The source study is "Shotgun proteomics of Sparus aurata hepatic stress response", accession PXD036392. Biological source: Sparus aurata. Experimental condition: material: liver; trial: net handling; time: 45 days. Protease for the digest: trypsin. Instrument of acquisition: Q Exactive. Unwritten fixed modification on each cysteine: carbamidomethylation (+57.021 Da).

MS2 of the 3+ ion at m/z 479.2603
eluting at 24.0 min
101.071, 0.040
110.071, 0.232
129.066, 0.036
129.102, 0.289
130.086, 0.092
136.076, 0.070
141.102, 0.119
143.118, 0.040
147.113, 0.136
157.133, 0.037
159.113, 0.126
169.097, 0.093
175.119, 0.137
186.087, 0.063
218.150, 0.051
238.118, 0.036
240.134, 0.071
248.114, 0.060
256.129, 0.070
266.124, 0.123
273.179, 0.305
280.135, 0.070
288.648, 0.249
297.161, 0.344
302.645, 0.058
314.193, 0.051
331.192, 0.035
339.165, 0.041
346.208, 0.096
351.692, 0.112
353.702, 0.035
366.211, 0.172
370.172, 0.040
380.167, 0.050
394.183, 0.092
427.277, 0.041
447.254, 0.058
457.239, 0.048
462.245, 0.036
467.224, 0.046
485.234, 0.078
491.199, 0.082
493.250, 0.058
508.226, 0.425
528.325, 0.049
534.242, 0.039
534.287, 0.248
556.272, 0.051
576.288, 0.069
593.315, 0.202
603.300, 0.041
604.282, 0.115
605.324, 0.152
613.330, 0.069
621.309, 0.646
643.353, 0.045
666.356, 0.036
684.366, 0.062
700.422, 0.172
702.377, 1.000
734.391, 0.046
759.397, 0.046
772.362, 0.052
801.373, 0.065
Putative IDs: {"GAHQNIIPASTGAAK": "99%"}
Chemical formula: C61H102N20O20
Calculated monoisotopic mass: 1434.7579 Da
Backbone bonds with an ion: 12 of 14
Neutral mass: 1434.759 Da
Ion assignments: 101.071 a2; 110.071 H immonium; 129.066 b2; 129.102 y1-H2O; 130.086 y1-NH3; 141.102 internal-PA-CO; 147.113 y1; 169.097 internal-PA; 218.150 y2; 238.118 internal-PAS-H2O; 248.114 b3-H2O; 256.129 internal-PAS; 266.124 b3; 302.645 b6-NH3²⁺; 346.208 y4; 351.692 y8²⁺; 380.167 internal-HQN; 394.183 b4; 447.254 y5; 485.234 internal-PASTGA; 491.199 b5-NH3; 493.250 internal-HQNI; 508.226 b5; 534.287 y6; 593.315 a6; 603.300 b6-H2O; 604.282 b6-NH3; 605.324 y7; 621.309 b6; 684.366 y8-H2O; 702.377 y8; 734.391 b7